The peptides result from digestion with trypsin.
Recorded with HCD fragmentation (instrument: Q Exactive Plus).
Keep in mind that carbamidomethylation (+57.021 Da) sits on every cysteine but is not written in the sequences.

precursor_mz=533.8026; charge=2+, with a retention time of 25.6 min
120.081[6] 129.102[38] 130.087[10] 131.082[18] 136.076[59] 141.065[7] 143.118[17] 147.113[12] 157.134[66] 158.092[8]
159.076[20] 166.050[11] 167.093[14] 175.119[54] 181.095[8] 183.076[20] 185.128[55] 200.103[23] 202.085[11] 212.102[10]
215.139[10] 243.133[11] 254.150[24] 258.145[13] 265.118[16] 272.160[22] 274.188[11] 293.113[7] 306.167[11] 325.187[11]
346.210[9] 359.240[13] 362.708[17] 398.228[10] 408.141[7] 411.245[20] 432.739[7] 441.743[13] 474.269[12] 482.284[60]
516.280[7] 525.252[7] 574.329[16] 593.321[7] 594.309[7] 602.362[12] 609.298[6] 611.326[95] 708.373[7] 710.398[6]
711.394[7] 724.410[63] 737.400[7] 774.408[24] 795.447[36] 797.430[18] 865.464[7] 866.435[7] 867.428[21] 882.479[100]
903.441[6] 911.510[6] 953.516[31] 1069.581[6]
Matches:
- LASALEAHVR - 0.99
Calculated mass: 1065.5931 Da
Precursor mass error: -2.3 ppm
Bonds covered: 9 of 9
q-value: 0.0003
Observed mass: 1065.591 Da
Residues whose order the peaks leave open: none
Annotation: 175.119 (y1), 274.188 (y2), 411.245 (y3), 482.284 (y4), 611.326 (y5), 306.167 (y5^2), 724.410 (y6), 362.708 (y6^2), 795.447 (y7), 398.228 (y7^2), 882.479 (y8), 441.743 (y8^2), 953.516 (y9), 185.128 (b2), 272.160 (b3), 158.092 (y1-NH3), 593.321 (y5-H2O), 432.739 (y8-H2O^2), 254.150 (b3-H2O), 325.187 (b4-H2O), 157.134 (a2), 131.082 (internal AS-CO), 141.065 (internal AS-H2O), 159.076 (internal AS), 215.139 (internal LE-CO), 243.133 (internal LE)